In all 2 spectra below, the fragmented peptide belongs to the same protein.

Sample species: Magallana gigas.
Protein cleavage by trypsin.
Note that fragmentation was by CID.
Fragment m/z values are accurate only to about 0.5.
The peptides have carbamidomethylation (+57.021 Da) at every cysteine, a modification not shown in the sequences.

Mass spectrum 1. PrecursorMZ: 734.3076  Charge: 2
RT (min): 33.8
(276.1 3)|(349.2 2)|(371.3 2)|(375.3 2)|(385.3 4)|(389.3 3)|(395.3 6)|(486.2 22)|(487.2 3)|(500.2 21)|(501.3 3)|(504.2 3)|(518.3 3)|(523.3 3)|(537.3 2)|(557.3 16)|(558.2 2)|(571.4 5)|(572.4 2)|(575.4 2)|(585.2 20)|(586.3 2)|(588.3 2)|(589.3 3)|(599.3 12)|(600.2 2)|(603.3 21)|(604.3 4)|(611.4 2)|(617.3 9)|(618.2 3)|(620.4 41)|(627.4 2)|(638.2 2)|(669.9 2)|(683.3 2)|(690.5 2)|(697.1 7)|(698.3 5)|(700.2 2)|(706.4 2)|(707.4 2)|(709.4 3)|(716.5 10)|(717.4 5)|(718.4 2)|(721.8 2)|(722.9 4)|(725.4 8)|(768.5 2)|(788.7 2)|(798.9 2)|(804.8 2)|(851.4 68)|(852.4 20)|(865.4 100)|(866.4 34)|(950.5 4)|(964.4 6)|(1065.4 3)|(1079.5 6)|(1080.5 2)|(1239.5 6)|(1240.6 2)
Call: EVCDVPACSTSDK [99%]
Fragment matches: 486.2: b(4)-H2O | 504.2: b(4) | 537.3: y(5) | 575.4: a(5) | 585.2: b(5)-H2O | 603.3: b(5) | 604.3: b(5) M+1 | 620.4: y(11)^2 | 700.2: b(6) | 725.4: p-H2O^2 | 768.5: y(7) | 865.4: y(8) | 866.4: y(8) M+1 | 964.4: y(9) | 1079.5: y(10) | 1080.5: y(10) M+1 | 1239.5: y(11) | 1240.6: y(11) M+1

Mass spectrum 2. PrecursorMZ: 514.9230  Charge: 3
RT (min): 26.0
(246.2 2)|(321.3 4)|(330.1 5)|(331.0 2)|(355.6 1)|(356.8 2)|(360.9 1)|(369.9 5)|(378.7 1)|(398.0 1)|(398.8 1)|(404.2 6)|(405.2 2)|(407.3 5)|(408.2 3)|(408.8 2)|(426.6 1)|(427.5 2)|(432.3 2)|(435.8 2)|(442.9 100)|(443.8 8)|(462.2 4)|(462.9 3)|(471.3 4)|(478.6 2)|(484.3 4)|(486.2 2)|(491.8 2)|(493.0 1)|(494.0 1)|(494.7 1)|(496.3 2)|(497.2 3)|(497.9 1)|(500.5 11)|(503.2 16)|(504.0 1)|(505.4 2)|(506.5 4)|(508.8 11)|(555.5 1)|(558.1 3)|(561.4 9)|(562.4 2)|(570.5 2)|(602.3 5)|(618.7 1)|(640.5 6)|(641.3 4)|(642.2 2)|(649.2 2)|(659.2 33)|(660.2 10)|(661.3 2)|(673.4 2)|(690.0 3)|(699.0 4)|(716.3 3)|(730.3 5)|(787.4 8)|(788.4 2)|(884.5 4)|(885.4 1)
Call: CKDPGTPGGAVQEVK [99%]
Fragment matches: 330.1: b(6)^2 | 404.2: b(3) | 405.2: b(3) M+1 | 407.3: b(8)^2 | 442.9: y(9)^2 | 471.3: b(10)^2 | 503.2: y(4) | 504.0: y(4) M+1 | 508.8: p-H2O^3 | 558.1: b(5) | 561.4: y(12)-H2O^2 | 602.3: y(5) | 659.2: b(6) | 660.2: b(6) M+1 | 699.0: b(14)^2 | 730.3: y(7) | 787.4: y(8) | 788.4: y(8) M+1 | 884.5: y(9) | 885.4: y(9) M+1

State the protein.
Sushi, von Willebrand factor type A, EGF and pentraxin domain-containing protein 1 (A0A8W8JQB4).